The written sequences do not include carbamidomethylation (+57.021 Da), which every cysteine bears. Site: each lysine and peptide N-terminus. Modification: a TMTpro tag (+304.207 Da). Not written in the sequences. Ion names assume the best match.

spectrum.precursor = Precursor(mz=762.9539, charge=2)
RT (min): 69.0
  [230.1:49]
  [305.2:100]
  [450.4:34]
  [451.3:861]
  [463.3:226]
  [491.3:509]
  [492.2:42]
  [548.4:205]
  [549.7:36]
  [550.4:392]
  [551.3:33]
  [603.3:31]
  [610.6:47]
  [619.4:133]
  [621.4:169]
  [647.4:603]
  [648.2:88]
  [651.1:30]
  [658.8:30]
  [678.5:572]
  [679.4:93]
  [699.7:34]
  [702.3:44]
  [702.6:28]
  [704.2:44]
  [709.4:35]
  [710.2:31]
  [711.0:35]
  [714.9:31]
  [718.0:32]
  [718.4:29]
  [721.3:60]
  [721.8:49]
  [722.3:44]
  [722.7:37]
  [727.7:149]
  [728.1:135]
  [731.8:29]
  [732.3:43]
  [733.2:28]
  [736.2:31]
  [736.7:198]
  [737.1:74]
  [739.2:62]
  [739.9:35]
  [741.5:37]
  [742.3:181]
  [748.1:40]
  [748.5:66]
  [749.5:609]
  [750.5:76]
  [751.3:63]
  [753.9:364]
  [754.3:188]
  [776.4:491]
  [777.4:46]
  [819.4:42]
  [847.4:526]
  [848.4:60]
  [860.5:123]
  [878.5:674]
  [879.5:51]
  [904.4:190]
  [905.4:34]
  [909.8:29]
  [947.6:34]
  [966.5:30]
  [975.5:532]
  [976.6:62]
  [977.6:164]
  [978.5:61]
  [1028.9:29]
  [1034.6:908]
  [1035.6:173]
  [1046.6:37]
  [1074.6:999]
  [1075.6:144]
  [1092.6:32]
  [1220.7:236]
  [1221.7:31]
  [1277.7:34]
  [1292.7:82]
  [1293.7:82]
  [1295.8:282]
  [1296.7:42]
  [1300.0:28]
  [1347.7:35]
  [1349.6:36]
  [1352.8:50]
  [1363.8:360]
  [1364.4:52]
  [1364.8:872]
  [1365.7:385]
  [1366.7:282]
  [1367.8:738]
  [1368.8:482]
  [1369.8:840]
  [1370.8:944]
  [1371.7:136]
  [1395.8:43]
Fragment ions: y1 (451.3), y2 (550.4), y3 (621.4), y4 (678.5), y5 (749.5), y6 (878.5), y7 (977.6), y8 (1034.6), b1 (491.3), b2 (548.4), b3 (647.4), b4 (776.4), b5 (847.4), b6 (904.4), b7 (975.5), b8 (1074.6), y6-18 (860.5), a1 (463.3), a3 (619.4), a4 (748.5), a7 (947.6), a8 (1046.6), precursor-18^2 (753.9), b1+i (492.2), y2+i (551.3), b3+i (648.2), y4+i (679.4), y5+i (750.5), b4+i (777.4), b5+i (848.4), y6+i (879.5), b6+i (905.4), b7+i (976.6), y7+i (978.5), y8+i (1035.6), b8+i (1075.6)
Call: WGVEAGAVK
Chance of being right: 0.99
Molecular formula: C58[13C]14H115N13[15N]4O18
Calculated mass: 1523.8957 Da
Precursor mass error: -1.6 ppm
Bond coverage: 8 of 8
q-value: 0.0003
Protein: Putative arginine/ornithine binding protein (KY5_5402c, A0A291QF40)
Residues: 302-310
Observed mass: 1523.893 Da

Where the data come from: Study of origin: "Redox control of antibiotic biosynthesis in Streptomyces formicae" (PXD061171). Species of origin: Streptomyces formicae. The peptides result from digestion with trypsin. Instrument = Orbitrap Eclipse; fragmentation = CID. Fragment masses are of low resolution, good to about 0.5 m/z.